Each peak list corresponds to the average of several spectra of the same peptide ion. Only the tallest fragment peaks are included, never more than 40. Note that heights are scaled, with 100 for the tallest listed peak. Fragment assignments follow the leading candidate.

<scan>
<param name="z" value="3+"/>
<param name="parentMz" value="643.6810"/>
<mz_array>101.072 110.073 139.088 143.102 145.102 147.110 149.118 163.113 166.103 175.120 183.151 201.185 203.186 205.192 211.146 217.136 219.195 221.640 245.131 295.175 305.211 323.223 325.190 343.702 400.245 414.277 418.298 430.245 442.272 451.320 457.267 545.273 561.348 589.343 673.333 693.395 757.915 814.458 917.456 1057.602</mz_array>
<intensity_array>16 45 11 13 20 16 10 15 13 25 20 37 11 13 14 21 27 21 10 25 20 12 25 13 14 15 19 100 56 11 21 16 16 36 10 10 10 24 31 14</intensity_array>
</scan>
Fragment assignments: y4 (430.245); b1 (442.272); H immonium (110.073); b2 (589.343); y8 (917.456); y1 (175.120); b2++ (295.175); int. PLN (325.190); int. FP-CO (217.136); b5++ (457.267); b1++ (221.640); whole tag (305.211); int. PL-CO (183.151); Q immonium (101.072); y5 (545.273); a2 (561.348); a1 (414.277); int. PL (211.146); b4++ (400.245); b3++ (343.702); int. FP (245.131); y6 (673.333)
ID: [iTRAQ8plex]-HFPLNVPFQN[Deamidated]GPTR
Est. probability: 0.99
Modifications: an iTRAQ 8-plex tag on the N-terminus and deamidation on N10; Elemental formula: C82[13C]7H133N24[15N]O23; Monoisotopic mass: 1928.0211 Da; Cleavages seen: 10 of 13; Protein match: Acyl-coenzyme A dehydrogenase (fadE, Q47146); Taxon: Escherichia coli; Order taken from the database: P7-F8, G11-T13

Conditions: Sample: Escherichia coli. The peptide ions were fragmented by HCD.